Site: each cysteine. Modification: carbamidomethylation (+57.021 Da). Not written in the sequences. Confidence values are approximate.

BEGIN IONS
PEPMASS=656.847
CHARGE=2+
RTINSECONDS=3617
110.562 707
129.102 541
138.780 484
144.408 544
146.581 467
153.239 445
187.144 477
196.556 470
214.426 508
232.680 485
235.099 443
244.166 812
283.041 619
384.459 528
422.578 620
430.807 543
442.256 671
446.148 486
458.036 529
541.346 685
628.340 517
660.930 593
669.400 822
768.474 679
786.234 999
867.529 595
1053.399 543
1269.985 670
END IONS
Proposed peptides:
1) DNSEVVQGPLVR [0.90]
Modified residues: none
Molecular formula: C55H93N17O20
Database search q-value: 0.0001
Protein match: von Willebrand factor A domain-containing protein 5A-like (LOC115566878, A0A671W736)
Location: 590-601
Organism: Sparus aurata
Order not fixed by the main ion series: D1-E4, G8-R12
Explained peaks: 446.15 -> b_4, 541.35 -> y_5, 669.40 -> y_6, 768.47 -> y_7, 867.53 -> y_8

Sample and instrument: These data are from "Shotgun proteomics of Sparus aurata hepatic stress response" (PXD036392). The biological source of the sample is Sparus aurata. Sample conditions: material: liver; trial: net handling; time: 45 days. Digestion of the proteins employed trypsin. Measured on Q Exactive.